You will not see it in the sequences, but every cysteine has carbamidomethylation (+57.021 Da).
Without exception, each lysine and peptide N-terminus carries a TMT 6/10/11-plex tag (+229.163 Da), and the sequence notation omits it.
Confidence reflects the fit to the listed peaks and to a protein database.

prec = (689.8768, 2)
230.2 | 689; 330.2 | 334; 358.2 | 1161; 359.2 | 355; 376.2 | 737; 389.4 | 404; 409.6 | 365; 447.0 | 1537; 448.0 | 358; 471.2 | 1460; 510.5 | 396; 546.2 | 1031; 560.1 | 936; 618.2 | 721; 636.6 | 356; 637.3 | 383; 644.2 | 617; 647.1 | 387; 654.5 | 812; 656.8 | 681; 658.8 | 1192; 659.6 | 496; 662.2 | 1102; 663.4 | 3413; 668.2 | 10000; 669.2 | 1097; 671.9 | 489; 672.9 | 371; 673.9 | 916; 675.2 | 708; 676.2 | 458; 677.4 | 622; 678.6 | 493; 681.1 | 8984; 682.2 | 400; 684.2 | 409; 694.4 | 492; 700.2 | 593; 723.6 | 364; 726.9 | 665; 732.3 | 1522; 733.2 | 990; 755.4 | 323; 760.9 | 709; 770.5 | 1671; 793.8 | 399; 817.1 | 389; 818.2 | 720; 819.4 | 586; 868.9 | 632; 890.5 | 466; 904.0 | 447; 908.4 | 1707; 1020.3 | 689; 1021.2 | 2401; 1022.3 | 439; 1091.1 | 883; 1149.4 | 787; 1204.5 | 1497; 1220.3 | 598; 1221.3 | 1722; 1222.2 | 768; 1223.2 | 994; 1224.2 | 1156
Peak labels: 908.4 y7; 358.2 b1; 471.2 b2; 618.2 b3; 732.3 b4; 1204.5 b8; 330.2 a1; 681.1 parent-H2O++
Candidate: QLFNCQALR
Estimated probability: 99%
Alternatives: n/a
Elemental formula: C57[13C]4H100N17[15N]O16S | Error: +0.0 ppm | Intensity explained: 25% | Cleavages seen: 5 of 8 | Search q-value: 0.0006 | Source protein: Leucine-rich repeat-containing protein 7 (Lrrc7, Q80TE7) | Residues: 64-72 | Taxon: Mus musculus | Observed mass: 1377.739 Da | Order not shown by the fragments: C5-L8

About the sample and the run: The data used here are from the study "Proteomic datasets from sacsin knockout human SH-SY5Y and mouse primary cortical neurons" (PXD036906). Material from Mus musculus was analysed. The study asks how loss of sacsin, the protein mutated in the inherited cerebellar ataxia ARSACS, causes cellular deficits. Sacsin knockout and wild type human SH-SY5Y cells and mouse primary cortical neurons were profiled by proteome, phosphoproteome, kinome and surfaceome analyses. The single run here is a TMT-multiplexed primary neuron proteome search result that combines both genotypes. The proteins underwent trypsin digestion. Fragmentation: CID. The fragment scans are low resolution (about ±0.5 m/z).